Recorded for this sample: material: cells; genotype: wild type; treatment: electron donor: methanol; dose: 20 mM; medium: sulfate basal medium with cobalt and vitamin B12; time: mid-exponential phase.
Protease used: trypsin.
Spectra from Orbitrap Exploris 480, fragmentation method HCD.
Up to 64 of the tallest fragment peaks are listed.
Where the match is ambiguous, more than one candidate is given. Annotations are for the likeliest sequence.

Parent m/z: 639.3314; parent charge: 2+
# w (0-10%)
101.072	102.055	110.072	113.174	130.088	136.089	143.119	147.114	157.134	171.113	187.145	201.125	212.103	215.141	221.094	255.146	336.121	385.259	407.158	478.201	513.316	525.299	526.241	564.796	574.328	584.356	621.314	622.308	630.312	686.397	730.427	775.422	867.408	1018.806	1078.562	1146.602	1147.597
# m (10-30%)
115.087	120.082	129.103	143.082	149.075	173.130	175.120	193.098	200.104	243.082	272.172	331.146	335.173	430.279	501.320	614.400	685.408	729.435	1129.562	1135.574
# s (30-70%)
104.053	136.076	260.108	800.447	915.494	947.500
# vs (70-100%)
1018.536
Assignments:
915.494: y9+
136.076: immonium Y
729.435: y7+
614.400: y6+
501.320: y5+
1135.574: y11+
143.082: b2+
200.104: b3+
115.087: a2+
175.120: y1+
430.279: y4+
1078.562: y10+
336.121: int GYD
478.201: b5+
407.158: int AGYD
Possible identities: {"AAGYDADLAGVVR": "99%"}
Monoisotopic mass: 1276.6412 Da; Precursor mass error: +5.5 ppm; Share of listed intensity explained: 28%; Cleavages seen: 9 of 12; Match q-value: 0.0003; From protein: DUF362 domain-containing protein (C3Y92_14445, A0A4P6HNK6); Position in protein: 52-64; Observed mass: 1276.648 Da